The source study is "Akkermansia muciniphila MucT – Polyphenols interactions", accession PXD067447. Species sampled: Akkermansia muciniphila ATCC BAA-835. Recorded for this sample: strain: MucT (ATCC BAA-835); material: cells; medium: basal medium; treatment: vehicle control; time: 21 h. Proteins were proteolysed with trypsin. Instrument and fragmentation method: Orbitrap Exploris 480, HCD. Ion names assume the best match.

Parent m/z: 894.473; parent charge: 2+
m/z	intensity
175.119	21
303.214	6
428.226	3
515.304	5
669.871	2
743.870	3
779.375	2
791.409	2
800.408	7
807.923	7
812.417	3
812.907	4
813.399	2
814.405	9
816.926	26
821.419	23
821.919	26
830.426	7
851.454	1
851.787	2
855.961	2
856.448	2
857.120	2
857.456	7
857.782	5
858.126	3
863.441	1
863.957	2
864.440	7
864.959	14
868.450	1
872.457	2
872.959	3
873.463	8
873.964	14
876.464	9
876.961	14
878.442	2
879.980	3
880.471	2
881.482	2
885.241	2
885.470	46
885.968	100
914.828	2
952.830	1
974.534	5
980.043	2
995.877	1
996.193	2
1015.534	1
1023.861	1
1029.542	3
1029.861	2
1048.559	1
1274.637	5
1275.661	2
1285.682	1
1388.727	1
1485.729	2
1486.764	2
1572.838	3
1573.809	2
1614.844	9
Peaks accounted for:
- precursor-H2O 2+, 885.470
- b15 2+ isotope, 821.919
- b15 2+, 821.419
- b8, 814.405
- y2, 303.214
- y8, 974.534
- b15-NH3 2+, 812.907
- b15-H2O 2+, 812.417
- b4, 428.226
- b14, 1485.729
- y11-H2O, 1285.682
Putative peptide: RAAEGLTDSIAERDRK (prob. 90%)
Calculated mass: 1786.9286 Da
Explained intensity: 28%
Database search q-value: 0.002
Source protein: Cytidylate kinase (cmk, B2UPF4)
Position in protein: 155-170
Organism: Akkermansia muciniphila
Neutral mass: 1786.931 Da